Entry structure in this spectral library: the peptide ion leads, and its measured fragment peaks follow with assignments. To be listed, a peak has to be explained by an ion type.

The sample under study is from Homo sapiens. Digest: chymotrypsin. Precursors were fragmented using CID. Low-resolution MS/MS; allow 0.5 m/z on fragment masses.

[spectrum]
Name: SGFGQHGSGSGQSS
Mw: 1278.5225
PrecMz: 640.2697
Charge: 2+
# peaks
193.13 / 44 [y(2)]; 292.19 / 50 [b(3)]; 459.18 / 689 [b(5)-18]; 477.28 / 63 [b(5)]; 522.23 / 119 [y(6)]; 523.31 / 42 [y(6)+i]; 544.33 / 499 [b(12)^2]; 586.29 / 72 [a(6)]
587.85 / 1000 [b(13)^2 or y(13)-18^2]; 596.28 / 137 [b(6)-18]; 609.17 / 94 [y(7)]; 631.26 / 747 [p-18^2]; 666.30 / 82 [y(8)]; 671.23 / 40 [b(7)]; 758.32 / 185 [b(8)]; 759.37 / 53 [b(8)+i]
785.28 / 42 [y(9)-18]; 803.34 / 94 [y(9)]; 815.41 / 83 [b(9)]; 884.35 / 65 [b(10)-18]; 902.37 / 207 [b(10)]; 903.39 / 51 [b(10)+i]; 959.43 / 94 [b(11)]; 988.45 / 130 [y(11)]
1087.51 / 272 [b(12)]; 1088.49 / 132 [b(12)+i]
Confidence: high